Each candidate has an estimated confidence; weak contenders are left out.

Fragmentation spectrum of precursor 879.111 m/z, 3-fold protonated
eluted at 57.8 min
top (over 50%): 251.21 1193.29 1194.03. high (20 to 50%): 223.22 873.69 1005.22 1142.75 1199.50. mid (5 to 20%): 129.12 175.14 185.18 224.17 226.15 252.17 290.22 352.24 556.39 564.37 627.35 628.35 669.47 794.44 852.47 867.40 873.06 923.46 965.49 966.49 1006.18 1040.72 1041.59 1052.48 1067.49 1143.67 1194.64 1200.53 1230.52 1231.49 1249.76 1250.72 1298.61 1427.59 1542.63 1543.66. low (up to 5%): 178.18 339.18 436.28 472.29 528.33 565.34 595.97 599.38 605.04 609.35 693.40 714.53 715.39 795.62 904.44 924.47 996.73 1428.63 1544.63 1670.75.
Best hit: HLTGFAPQIKDEVFEETEKNFR [high]
PTMs: none
Monoisotopic mass: 2634.3078 Da
Bonds covered: 18 of 21
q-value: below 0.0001
Protein: Dynamin-binding protein (DNMBP, Q6XZF7)
Position in protein: 1010-1031
Protein's organism: Homo sapiens
Measured neutral mass: 2634.311 Da
Residues whose order the peaks leave open: G4-F5, P7-Q8, N20-F21
Matched peaks:
y1 175.14
a2 223.22
b2 251.21
b3 352.24
y3 436.28
a5 528.33
b5 556.39
y4 564.37
y4 isotope 565.34
a6 599.38
b11 2+ 605.04
b6-H2O 609.35
b6 627.35
b6 isotope 628.35
b12 2+ 669.47
y5 693.40
y11 2+ 714.53
y6 794.44
b8 852.47
precursor-H2O 3+ 873.06
y7 923.46
y7 isotope 924.47
b9 965.49
b9 isotope 966.49
y16 2+ 1005.22
y17 2+ 1040.72
y8 1052.48
y19 2+ 1142.75
y20 2+ 1193.29
y9 1199.50
y9 isotope 1200.53
y21 2+ 1249.76
y10 1298.61
y11 1427.59
y11 isotope 1428.63
y12 1542.63
y12 isotope 1543.66
y13 1670.75

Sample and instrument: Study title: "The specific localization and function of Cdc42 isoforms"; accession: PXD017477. Taxonomy: Homo sapiens. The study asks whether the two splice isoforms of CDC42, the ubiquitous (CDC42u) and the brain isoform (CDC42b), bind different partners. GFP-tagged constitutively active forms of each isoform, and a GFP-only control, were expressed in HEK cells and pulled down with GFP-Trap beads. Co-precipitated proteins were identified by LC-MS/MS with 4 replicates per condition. Recorded for this sample: strain: HEK; material: cell lysate; extract: GFP-Trap immunoprecipitation, on-bead trypsin/LysC digest; time: 2 days after transfection. Proteolysis: trypsin. Spectra were acquired by HCD fragmentation; the instrument was Orbitrap Fusion. Fragment masses are of low resolution, good to about 0.5 m/z.